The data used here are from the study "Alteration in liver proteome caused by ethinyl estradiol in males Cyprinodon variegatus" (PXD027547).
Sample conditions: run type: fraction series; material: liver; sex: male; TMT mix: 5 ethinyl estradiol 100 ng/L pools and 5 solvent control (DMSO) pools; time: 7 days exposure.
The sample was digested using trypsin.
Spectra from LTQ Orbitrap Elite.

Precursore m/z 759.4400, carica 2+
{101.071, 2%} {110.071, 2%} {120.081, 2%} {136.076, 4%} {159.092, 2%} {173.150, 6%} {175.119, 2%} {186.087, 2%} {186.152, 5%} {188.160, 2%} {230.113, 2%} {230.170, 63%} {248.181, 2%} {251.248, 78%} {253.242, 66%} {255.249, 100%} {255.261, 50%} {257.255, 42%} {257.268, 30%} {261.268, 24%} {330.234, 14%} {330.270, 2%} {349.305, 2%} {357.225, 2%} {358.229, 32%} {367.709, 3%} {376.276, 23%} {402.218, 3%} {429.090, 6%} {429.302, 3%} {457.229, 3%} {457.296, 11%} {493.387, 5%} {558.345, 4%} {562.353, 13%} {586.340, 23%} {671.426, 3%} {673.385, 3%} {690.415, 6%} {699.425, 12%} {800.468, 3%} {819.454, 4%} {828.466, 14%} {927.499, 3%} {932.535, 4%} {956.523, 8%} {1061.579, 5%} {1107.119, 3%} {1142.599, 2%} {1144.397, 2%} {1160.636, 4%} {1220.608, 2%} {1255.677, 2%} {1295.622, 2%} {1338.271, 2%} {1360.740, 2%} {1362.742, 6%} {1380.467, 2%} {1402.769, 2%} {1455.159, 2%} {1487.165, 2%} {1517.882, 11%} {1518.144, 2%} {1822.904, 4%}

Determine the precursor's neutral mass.
That works out to 1516.865 Da: (m/z − 1.00728) × 2.

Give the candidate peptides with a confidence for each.
(+229.16)-QVELEQWK(+229.16) (prob. 99%)

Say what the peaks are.
376.276 → y1
562.353 → y2
690.415 → y3
819.454 → y4
932.535 → y5
1061.579 → y6
1160.636 → y7
358.229 → b1
457.296 → b2
586.340 → b3
699.425 → b4
828.466 → b5
956.523 → b6
1142.599 → b7
673.385 → y3-NH3
330.234 → a1
429.302 → a2
558.345 → a3
671.426 → a4
800.468 → a5
101.071 → immonium Q
159.092 → immonium W
230.170 → cleaved tag

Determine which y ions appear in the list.
y1, y2, y3, y4, y5, y6 and y7.

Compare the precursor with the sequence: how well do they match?
With a calculated m/z of 759.4400, the error comes to -0.1 ppm.

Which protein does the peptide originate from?
Cytochrome c oxidase assembly factor 3 (A0A3Q2DWK2), residues 34 to 41.

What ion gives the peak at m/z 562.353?
The ion y2 gives the peak at m/z 562.353; it corresponds to the last 2 residues (WK), charge 1+.